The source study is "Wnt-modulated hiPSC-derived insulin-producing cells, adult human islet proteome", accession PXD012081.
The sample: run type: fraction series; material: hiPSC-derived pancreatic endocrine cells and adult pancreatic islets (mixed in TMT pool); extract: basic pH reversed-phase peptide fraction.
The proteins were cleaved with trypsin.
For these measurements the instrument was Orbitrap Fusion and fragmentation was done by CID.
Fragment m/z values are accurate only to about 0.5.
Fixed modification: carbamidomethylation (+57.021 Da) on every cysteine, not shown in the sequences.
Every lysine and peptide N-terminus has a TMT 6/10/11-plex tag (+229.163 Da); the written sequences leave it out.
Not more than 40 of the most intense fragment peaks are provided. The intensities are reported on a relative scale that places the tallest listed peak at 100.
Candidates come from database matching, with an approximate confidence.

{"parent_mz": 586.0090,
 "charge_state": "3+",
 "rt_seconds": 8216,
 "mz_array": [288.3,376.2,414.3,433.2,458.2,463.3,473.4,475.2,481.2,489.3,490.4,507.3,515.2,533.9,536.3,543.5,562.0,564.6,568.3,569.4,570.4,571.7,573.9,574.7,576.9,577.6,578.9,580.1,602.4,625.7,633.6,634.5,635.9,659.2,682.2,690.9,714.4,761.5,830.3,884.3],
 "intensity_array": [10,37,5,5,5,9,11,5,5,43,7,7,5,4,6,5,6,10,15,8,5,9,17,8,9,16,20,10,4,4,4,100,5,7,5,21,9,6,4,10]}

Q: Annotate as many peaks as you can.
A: 376.2 [y1]; 489.3 [y2]; 473.4 [b2]; 634.5 [b10 2+]; 690.9 [b11 2+]; 577.6 [b9 2+ or y9 2+]; 490.4 [y2 iso1]

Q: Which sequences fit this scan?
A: SRESSPSHGLLK
Match confidence: very strong, 99%

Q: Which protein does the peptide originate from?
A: Deubiquitinating protein VCPIP1 (VCPIP1, Q96JH7), residues 994 to 1005.